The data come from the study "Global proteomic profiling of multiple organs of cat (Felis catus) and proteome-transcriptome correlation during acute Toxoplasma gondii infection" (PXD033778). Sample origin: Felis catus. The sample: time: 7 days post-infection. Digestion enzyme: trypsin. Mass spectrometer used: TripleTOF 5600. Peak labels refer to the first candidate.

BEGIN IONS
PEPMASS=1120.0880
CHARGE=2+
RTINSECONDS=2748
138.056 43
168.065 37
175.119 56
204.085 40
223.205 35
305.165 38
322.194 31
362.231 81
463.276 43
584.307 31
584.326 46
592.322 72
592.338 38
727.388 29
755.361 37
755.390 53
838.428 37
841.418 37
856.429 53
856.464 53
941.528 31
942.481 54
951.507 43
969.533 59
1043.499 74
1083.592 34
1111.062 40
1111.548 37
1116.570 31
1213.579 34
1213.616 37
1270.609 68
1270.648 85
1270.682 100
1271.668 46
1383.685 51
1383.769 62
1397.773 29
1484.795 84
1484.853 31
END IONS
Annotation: 175.119 (y1+) | 305.165 (y2-NH3+) | 322.194 (y2+) | 362.231 (b1+) | 463.276 (b2+) | 584.326 (y4+) | 592.322 (b3+) | 727.388 (a4+) | 755.390 (b4+) | 838.428 (b5-H2O+) | 841.418 (y7+) | 856.429 (b5+) | 941.528 (a6+) | 942.481 (y8+) | 951.507 (b6-H2O+) | 969.533 (b6+) | 1043.499 (y9+) | 1111.062 (precursor-H2O++) | 1111.548 (precursor-NH3++) | 1213.616 (y11+) | 1270.648 (y12+) | 1484.795 (y14+)
Possible sequences:
1) (itraq8)-GTEYTIGGLTTGAEYVFR, 0.99
Elemental formula: C94[13C]7H155N24[15N]O32
Calculated monoisotopic mass: 2238.1475 Da
Matched intensity: 58%
Backbone bonds with an ion: 13 of 17
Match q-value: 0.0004
Protein match: Titin (TTN, A0ABI8A553)
Protein positions: 28282-28299
Organism: Felis catus
Measured neutral mass: 2238.161 Da